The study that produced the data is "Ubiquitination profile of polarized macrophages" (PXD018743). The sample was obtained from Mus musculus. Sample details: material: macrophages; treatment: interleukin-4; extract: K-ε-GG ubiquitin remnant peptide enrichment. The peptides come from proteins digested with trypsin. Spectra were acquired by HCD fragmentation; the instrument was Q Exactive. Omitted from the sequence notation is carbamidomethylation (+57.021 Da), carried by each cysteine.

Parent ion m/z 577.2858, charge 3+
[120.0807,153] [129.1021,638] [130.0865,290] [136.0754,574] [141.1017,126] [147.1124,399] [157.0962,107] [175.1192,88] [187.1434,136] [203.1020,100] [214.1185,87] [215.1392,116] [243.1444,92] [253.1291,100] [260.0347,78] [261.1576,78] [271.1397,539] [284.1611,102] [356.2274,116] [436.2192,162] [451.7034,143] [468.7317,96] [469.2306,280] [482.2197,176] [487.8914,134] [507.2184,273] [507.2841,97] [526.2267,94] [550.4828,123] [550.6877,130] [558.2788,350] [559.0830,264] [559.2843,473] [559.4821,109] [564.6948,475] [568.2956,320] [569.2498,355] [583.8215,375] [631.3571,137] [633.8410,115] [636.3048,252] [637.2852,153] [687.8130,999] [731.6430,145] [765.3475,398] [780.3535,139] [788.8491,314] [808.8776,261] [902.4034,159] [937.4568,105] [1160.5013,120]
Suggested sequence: LK[+114.0429]TLEEHEAETGMK
Estimated confidence: firm
Modifications: a diglycine remnant of ubiquitin on K2 | Elemental formula: C72H120N20O27S | Theoretical neutral mass: 1728.8352 Da | Mass error: +0.2 ppm | Matched intensity: 37% | Neutral mass: 1728.836 Da | Residues whose order the peaks leave open: A9-E10, T11-M13
What each peak is: 129.1021 -> y(1)-H2O | 130.0865 -> y(1)-NH3 | 147.1124 -> y(1) | 356.2274 -> b(2) | 436.2192 -> y(4) | 451.7034 -> y(8)^2 | 507.2184 -> y(9)-H2O^2 | 636.3048 -> y(6) | 637.2852 -> y(11)^2 | 687.8130 -> y(12)^2 | 765.3475 -> y(7) | 808.8776 -> y(13)^2 | 902.4034 -> y(8) | 1160.5013 -> y(10)